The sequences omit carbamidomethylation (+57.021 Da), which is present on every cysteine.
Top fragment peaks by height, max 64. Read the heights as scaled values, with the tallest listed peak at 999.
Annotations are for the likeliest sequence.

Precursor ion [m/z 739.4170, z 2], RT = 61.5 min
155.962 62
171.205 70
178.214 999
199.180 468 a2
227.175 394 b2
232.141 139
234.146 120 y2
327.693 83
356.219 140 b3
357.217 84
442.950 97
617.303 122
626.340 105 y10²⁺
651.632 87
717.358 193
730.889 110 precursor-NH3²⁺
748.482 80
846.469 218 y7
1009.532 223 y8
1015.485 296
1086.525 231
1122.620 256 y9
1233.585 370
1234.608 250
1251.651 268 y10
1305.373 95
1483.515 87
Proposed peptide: LIELYK(+114.04)EAGISK
Confidence: good, 90%
Lower-ranked matches: none found
Modifications: a diglycine remnant of ubiquitin on K6; Chemical formula: C67H112N16O21; Calculated mass: 1476.8188 Da; Share of listed intensity explained: 41%; Cleavages seen: 5 of 11; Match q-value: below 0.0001; Source protein: Transaldolase (TALDO1, P37837); Location: 125-136; Protein's organism: Homo sapiens

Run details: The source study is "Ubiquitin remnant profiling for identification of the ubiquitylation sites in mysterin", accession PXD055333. Organism(s): Homo sapiens. The peptides result from digestion with trypsin. MS instrument: Orbitrap Fusion Lumos | fragmentation: HCD.